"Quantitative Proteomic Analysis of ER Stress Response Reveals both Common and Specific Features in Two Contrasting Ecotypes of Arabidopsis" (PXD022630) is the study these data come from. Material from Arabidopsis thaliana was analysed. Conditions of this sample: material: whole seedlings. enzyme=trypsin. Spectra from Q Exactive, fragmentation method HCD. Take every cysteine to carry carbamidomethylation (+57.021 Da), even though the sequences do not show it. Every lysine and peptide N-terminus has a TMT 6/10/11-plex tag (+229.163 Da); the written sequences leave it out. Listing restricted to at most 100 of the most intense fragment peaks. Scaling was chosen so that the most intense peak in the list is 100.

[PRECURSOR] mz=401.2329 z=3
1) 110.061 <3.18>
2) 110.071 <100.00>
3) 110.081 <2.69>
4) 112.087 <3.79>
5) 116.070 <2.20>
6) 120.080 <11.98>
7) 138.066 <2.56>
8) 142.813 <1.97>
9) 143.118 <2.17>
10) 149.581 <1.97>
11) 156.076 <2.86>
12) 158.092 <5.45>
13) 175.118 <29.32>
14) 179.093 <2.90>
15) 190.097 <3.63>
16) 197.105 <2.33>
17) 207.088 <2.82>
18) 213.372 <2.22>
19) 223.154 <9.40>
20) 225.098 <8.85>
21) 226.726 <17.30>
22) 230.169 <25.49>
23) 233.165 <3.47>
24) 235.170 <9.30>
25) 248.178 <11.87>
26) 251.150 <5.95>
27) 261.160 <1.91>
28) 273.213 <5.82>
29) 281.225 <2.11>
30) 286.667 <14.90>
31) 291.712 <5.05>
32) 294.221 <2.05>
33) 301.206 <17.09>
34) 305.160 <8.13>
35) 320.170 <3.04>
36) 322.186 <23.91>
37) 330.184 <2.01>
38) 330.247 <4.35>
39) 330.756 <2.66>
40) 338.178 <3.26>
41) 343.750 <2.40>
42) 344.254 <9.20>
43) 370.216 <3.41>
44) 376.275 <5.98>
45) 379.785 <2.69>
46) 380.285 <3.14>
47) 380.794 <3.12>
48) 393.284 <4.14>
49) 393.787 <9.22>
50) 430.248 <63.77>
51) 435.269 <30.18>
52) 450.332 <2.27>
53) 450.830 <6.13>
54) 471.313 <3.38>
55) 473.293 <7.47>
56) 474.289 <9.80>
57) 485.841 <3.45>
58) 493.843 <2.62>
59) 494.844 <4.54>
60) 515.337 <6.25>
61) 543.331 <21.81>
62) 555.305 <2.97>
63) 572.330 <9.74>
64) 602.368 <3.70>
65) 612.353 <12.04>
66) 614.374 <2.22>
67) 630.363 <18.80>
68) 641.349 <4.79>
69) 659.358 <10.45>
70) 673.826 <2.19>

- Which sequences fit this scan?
  AEISHIFR (confidence 0.99)

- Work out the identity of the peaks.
  imm. H: 110.071
imm. R-NH3: 112.087
imm. F: 120.080
y1-NH3+: 158.092
y1+: 175.118
internal-SH-CO: 197.105
internal-SH-H2O: 207.088
internal-HI-CO: 223.154
internal-SH: 225.098
cleaved tag: 230.169
internal-IF-CO: 233.165
internal-HI: 251.150
internal-IF: 261.160
a1+: 273.213
y4++: 286.667
b1+: 301.206
y2-NH3+: 305.160
internal-ISH-H2O: 320.170
y2+: 322.186
y5++: 330.184
internal-ISH: 338.178
b2+: 430.248
y3+: 435.269
a3+: 515.337
b3+: 543.331
y4-NH3+: 555.305
y4+: 572.330
a4+: 602.368
b4-H2O+: 612.353
b4+: 630.363
y5-H2O+: 641.349
y5+: 659.358

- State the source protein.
  Dolichyl-diphosphooligosaccharide--protein glycosyltransferase subunit 2 (RPN2, Q93Z16), residues 577 to 584 (other genes whose proteins hold it: 5).

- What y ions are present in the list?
  y1, y2, y3, y4 and y5.

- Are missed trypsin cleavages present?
  No.

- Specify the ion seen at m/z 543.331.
  The signal at m/z 543.331 is annotated b3+: the first 3 residues (AEI), charge 1+.